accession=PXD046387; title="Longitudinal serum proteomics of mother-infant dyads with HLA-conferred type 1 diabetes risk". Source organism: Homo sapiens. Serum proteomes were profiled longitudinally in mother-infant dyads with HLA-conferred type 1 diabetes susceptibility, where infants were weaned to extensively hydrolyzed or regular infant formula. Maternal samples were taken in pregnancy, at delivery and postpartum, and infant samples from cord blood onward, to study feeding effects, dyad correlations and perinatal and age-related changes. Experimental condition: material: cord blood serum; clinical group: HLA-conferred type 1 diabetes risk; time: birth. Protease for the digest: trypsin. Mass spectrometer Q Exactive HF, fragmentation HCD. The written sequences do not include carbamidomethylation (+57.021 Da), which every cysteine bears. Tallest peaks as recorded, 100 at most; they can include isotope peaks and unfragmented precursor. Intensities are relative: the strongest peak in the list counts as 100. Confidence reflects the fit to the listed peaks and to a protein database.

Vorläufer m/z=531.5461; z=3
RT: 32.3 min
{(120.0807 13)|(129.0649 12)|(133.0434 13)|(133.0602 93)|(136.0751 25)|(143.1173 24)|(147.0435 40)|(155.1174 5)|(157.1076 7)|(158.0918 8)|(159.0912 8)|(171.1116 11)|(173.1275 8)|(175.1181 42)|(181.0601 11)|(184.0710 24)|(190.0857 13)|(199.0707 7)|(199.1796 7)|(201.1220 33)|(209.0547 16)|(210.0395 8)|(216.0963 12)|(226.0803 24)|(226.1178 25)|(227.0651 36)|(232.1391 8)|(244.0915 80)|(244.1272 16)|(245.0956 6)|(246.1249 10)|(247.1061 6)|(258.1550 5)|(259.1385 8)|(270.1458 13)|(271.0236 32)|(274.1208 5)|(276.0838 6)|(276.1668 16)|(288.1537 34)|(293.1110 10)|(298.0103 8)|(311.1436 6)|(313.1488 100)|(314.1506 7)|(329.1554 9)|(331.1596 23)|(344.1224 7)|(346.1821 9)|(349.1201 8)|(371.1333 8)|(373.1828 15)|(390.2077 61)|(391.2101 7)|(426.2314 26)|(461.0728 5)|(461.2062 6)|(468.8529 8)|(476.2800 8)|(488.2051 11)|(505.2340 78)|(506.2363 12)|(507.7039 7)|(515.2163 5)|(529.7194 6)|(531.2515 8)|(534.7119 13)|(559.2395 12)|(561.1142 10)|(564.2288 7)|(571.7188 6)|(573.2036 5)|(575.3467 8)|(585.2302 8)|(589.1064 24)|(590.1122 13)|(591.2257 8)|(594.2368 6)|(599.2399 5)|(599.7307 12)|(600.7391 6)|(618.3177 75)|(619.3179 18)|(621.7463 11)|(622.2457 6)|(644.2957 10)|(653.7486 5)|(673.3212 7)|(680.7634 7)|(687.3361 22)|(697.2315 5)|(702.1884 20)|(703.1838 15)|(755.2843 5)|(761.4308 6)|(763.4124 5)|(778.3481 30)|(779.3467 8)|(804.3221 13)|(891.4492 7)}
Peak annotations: 175.1181 (y1 +R), 276.1668 (y2 +T), 390.2077 (y3 +N), 505.2340 (y4 +D), 618.3177 (y5 +L), 778.3481 (y6 +C), 244.0915 (b2 +DQ), 589.1064 (b4 +YE[+52.9115]), 702.1884 (b5 +L), 157.1076 (y1-H2O), 158.0918 (y1-NH3), 258.1550 (y2-H2O), 259.1385 (y2-NH3), 373.1828 (y3-NH3), 488.2051 (y4-NH3), 585.2302 (y9-NH3^2+), 226.0803 (b2-H2O), 227.0651 (b2-NH3), 216.0963 (a2), 561.1142 (a4), 133.0434 (imm C(cam)), 136.0751 (imm Y), 245.0956 (b2 M+1), 391.2101 (y3 M+1), 506.2363 (y4 M+1), 590.1122 (b4 M+1), 619.3179 (y5 M+1), 779.3467 (y6 M+1)
Best candidate: DQYELLCLDNTR with an iron(III) ion in place of three protons (+52.911 Da); the site is not settled, 90%
Precursor neutral mass: 1591.616 Da